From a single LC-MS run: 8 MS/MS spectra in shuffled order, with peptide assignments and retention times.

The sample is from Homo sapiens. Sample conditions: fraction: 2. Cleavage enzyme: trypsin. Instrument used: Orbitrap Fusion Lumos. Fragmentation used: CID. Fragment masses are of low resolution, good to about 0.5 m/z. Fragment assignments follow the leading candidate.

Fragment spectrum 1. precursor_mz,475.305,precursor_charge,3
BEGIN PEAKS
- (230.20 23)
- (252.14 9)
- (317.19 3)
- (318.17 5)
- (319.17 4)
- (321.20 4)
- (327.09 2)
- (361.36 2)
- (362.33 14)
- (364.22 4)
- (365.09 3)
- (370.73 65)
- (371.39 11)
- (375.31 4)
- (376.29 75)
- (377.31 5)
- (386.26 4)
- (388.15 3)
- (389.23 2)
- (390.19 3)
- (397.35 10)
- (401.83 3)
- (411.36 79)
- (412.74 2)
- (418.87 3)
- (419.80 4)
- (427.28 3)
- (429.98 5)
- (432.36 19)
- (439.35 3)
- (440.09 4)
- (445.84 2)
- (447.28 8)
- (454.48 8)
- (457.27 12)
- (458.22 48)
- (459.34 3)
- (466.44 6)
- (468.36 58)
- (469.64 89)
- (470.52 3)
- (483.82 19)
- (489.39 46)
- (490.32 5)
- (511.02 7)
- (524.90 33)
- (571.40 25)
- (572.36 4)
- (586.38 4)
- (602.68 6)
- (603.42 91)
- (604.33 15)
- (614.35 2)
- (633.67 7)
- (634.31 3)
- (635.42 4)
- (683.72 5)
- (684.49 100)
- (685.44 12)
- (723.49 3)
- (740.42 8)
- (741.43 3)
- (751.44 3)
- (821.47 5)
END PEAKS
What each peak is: {"376.29": "y1", "489.39": "y2", "603.42": "y3", "740.42": "y4", "370.73": "y4++", "427.28": "y5++", "483.82": "y6++", "458.22": "b2", "571.40": "b3", "684.49": "b4", "821.47": "b5", "411.36": "b5++", "468.36": "b6++", "524.90": "b7++", "586.38": "y3-NH3", "469.64": "p-H2O+++", "377.31": "y1 isotope", "490.32": "y2 isotope", "572.36": "b3 isotope", "604.33": "y3 isotope", "685.44": "b4 isotope", "741.43": "y4 isotope"}
Possible sequences:
* (tmt)-IDIIHNLK(tmt)	99%
tR = 88.4 min

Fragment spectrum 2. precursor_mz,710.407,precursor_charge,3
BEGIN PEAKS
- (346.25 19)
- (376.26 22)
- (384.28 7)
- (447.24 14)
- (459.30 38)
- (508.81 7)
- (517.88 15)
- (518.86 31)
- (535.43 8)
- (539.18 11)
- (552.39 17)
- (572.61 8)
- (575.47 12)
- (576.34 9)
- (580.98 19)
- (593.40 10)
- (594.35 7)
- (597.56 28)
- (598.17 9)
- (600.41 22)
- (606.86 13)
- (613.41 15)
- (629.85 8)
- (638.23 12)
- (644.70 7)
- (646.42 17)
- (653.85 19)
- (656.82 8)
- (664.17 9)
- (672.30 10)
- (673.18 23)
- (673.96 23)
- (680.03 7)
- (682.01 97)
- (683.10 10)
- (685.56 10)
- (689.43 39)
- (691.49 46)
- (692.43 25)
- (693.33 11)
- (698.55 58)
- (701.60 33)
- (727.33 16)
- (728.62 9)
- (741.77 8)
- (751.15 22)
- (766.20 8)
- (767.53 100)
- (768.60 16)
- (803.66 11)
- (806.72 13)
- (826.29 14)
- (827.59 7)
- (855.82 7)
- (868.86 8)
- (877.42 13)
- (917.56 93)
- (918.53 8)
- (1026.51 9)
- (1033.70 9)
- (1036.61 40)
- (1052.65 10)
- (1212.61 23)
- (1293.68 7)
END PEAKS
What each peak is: {"376.26": "y1", "447.24": "y2", "691.49": "y4", "346.25": "y4++", "917.56": "y6", "459.30": "y6++", "539.18": "y7++", "682.01": "y10++", "767.53": "b5", "384.28": "b5++", "1052.65": "b8", "1212.61": "b9", "606.86": "b9++", "877.42": "b14++", "580.98": "y8-H2O++", "517.88": "b8-H2O++", "646.42": "b10-H2O++", "692.43": "y4 isotope", "918.53": "y6 isotope"}
Possible sequences:
* (tmt)-LTLPIPSTC(cam)PEPFAK(tmt)	99%
tR = 126.7 min

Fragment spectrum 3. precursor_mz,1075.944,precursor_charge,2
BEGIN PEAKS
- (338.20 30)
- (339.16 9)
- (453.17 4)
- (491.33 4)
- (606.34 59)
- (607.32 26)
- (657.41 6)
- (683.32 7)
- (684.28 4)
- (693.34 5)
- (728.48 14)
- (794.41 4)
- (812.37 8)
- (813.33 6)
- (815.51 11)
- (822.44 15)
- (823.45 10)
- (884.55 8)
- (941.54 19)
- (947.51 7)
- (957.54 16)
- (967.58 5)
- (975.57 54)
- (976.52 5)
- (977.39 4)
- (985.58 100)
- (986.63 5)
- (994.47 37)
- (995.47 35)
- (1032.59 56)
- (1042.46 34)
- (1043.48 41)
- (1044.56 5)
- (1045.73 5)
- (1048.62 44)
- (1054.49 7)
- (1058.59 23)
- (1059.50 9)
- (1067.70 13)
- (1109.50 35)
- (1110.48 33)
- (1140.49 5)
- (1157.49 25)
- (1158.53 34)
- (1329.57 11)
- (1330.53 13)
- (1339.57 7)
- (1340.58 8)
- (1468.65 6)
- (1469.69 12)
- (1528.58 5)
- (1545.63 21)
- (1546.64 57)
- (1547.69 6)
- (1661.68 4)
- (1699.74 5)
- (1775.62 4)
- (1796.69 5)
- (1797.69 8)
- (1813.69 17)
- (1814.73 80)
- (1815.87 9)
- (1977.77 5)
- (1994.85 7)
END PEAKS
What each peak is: {"338.20": "y2", "453.17": "y3", "683.32": "y5", "812.37": "y6", "941.54": "y7", "1042.46": "y8", "1157.49": "y9", "1329.57": "y11", "1545.63": "y13", "491.33": "b2", "606.34": "b3", "693.34": "b4", "822.44": "b5", "994.47": "b7", "1109.50": "b8", "1339.57": "b10", "1468.65": "b11", "1813.69": "b14", "1140.49": "y9-NH3", "1528.58": "y13-NH3", "1796.69": "b14-NH3", "607.32": "b3 isotope"}
Possible sequences:
* (tmt)-FNDSEGDDTEETEDYR	99%
tR = 43.0 min

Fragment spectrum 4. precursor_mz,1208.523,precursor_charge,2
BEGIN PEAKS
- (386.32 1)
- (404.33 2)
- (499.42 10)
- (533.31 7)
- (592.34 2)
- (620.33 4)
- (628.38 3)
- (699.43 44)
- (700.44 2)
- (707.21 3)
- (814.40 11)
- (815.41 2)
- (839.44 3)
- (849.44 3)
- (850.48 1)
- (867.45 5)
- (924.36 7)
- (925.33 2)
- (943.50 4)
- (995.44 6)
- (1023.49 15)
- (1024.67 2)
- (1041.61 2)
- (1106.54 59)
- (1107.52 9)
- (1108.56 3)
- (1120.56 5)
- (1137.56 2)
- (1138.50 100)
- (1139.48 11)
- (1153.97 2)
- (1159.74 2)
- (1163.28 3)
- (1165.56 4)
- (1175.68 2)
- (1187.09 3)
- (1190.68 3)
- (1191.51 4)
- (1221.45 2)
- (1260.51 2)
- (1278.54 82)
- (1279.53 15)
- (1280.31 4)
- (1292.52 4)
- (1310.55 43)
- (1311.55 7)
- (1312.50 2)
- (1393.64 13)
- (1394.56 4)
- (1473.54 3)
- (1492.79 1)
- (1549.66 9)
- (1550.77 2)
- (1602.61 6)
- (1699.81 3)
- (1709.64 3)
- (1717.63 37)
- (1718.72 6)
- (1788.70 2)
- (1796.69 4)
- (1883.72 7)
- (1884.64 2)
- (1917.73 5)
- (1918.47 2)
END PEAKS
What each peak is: {"499.42": "y4", "628.38": "y5", "699.43": "y6", "814.40": "y7", "943.50": "y8", "1106.54": "y9", "1221.45": "y10", "1278.54": "y11", "1393.64": "y12", "1549.66": "y14", "1709.64": "y15", "1796.69": "y16", "1883.72": "y17", "404.33": "b2", "533.31": "b3", "620.33": "b4", "707.21": "b5", "867.45": "b6", "924.36": "b7", "1023.49": "b8", "1138.50": "b9", "1310.55": "b11", "1473.54": "b12", "1602.61": "b13", "1717.63": "b14", "1788.70": "b15", "1917.73": "b16", "849.44": "b6-H2O", "1120.56": "b9-H2O", "1292.52": "b11-H2O", "1699.81": "b14-H2O", "592.34": "a4", "839.44": "a6", "995.44": "a8", "700.44": "y6 isotope", "815.41": "y7 isotope", "850.48": "b6-H2O isotope", "925.33": "b7 isotope", "1024.67": "b8 isotope", "1107.52": "y9 isotope", "1139.48": "b9 isotope", "1279.53": "y11 isotope", "1311.55": "b11 isotope", "1394.56": "y12 isotope", "1550.77": "y14 isotope", "1718.72": "b14 isotope", "1884.64": "y17 isotope"}
Possible sequences:
* (tmt)-SSESSC(cam)GVDGDYEDAELNPR	99%
tR = 49.7 min

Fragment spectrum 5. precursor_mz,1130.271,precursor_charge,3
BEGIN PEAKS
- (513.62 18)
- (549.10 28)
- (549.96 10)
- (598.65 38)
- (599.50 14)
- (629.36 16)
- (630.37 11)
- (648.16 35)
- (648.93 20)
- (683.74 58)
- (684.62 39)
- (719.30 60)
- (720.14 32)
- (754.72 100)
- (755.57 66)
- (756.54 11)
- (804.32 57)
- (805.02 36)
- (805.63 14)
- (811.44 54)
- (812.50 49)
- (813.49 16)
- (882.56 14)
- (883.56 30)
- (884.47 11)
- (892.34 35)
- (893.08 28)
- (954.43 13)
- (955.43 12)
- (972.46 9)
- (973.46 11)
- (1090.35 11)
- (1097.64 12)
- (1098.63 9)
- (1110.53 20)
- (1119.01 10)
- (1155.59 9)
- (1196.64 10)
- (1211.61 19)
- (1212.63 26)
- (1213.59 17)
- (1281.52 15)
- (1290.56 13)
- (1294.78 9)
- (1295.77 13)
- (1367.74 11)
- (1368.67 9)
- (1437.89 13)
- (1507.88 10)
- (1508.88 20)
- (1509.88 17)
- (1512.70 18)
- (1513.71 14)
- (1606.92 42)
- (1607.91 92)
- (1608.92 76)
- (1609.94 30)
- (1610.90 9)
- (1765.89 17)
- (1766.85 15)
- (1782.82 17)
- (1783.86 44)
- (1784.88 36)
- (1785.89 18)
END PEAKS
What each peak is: {"811.44": "y9", "882.56": "y10", "1211.61": "y15", "1367.74": "y17", "1782.82": "y22", "892.34": "y22++", "629.36": "b4", "954.43": "b7", "513.62": "b8++", "598.65": "b10++", "1294.78": "b11", "648.16": "b11++", "683.74": "b12++", "1507.88": "b14", "1606.92": "b15", "804.32": "b15++", "1607.91": "b36++", "1765.89": "y22-NH3", "754.72": "b14++ or y8", "1097.64": "y13 or y27++", "1368.67": "y17 isotope", "1766.85": "y22-NH3 isotope"}
Possible sequences:
* (ac)-AASK(tmt)PVEAAVVAAAVPSSGSGVGGGGTAGPGTGGLPR	99%
tR = 103.5 min

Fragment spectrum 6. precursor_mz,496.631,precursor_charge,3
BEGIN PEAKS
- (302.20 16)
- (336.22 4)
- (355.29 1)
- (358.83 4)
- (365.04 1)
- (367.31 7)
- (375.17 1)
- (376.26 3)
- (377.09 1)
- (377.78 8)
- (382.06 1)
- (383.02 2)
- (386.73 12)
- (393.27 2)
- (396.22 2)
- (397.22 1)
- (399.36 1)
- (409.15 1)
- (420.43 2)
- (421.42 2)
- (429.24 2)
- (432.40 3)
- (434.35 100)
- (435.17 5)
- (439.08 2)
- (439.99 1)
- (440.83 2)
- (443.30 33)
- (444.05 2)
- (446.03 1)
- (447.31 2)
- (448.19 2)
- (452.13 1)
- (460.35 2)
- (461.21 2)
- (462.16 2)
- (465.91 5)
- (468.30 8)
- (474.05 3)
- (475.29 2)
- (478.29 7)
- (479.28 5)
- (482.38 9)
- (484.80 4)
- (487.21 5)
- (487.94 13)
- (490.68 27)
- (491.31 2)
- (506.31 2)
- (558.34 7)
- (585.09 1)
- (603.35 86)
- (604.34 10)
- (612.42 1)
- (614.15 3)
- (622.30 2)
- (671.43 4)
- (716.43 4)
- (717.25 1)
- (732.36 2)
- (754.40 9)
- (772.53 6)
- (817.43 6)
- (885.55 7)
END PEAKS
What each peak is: {"393.27": "y3", "603.35": "y5", "302.20": "y5++", "716.43": "y6", "358.83": "y6++", "817.43": "y7", "465.91": "y8++", "558.34": "b4", "671.43": "b5", "772.53": "b6", "386.73": "b6++", "885.55": "b7", "443.30": "b7++", "754.40": "b6-H2O", "377.78": "b6-H2O++", "434.35": "b7-H2O++", "490.68": "p-H2O+++", "604.34": "y5 isotope", "717.25": "y6 isotope"}
Possible sequences:
* (tmt)-SAGILTLPIMSR	99%
tR = 114.9 min

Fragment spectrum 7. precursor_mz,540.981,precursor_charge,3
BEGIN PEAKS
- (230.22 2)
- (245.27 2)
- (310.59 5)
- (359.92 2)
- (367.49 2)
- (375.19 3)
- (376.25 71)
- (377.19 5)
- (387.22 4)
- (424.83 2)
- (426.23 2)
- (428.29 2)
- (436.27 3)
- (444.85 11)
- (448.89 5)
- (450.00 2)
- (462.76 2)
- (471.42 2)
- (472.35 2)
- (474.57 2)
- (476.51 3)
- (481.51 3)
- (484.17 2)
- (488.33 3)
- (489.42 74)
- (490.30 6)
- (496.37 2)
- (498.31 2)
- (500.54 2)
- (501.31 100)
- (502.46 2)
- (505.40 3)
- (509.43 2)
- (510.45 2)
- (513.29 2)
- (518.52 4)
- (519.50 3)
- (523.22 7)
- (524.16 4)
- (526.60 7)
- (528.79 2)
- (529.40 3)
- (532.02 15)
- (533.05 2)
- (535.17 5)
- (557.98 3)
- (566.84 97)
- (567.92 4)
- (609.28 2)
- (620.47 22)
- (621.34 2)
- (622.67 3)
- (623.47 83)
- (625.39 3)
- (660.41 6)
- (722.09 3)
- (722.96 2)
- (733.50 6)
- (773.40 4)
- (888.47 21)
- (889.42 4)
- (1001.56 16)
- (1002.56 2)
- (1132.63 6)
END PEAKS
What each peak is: {"376.25": "y1", "489.42": "y2", "245.27": "y2++", "620.47": "y3", "733.50": "y4", "424.83": "y5++", "481.51": "y6++", "660.41": "b4", "773.40": "b5", "387.22": "b5++", "888.47": "b6", "444.85": "b6++", "1001.56": "b7", "501.31": "b7++", "1132.63": "b8", "566.84": "b8++", "623.47": "b9++", "471.42": "y2-H2O", "377.19": "y1 isotope", "490.30": "y2 isotope", "621.34": "y3 isotope", "889.42": "b6 isotope", "1002.56": "b7 isotope"}
Possible sequences:
* (tmt)-SDEVIDLMIK(tmt)	99%
tR = 113.6 min

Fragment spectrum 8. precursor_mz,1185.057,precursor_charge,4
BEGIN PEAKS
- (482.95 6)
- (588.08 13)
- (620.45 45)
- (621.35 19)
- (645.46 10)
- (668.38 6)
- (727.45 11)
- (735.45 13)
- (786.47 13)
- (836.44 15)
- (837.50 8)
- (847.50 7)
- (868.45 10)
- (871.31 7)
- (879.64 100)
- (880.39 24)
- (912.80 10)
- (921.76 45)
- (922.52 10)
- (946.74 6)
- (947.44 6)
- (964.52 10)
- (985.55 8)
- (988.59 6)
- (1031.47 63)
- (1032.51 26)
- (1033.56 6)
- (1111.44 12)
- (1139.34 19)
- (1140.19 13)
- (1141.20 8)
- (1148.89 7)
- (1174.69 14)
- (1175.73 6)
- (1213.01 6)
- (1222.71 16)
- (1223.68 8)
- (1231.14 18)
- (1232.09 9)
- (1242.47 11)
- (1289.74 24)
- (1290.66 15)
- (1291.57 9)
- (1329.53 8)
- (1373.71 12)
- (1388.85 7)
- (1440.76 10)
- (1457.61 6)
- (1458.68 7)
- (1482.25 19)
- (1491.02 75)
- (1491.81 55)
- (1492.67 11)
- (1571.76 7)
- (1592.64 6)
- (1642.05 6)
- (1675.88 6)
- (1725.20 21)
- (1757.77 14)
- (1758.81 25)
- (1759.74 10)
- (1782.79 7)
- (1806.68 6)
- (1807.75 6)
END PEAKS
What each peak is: {"620.45": "y3", "735.45": "y4", "836.44": "y5", "964.52": "y6", "482.95": "y6++", "1174.69": "y8", "588.08": "y8++", "1289.74": "y9", "645.46": "y9++", "1388.85": "y10", "921.76": "y14++", "985.55": "y15++", "1139.34": "y17++", "1491.02": "y23++", "868.45": "b5", "1031.47": "b6", "1242.47": "b8", "1329.53": "b9", "1457.61": "b10", "1571.76": "b11", "786.47": "b11++", "1757.77": "b12", "879.64": "b12++", "1231.14": "b18++", "1725.20": "b26++", "947.44": "y6-NH3", "1111.44": "b7-NH3", "621.35": "y3 isotope", "837.50": "y5 isotope", "1032.51": "b6 isotope", "1175.73": "y8 isotope", "1290.66": "y9 isotope", "1458.68": "b10 isotope"}
Possible sequences:
* (tmt)-M(ox)AYQEYPNSQNWPEDTNFC(cam)FQPEQVVDPIQTDPFK(tmt)	99%
tR = 142.3 min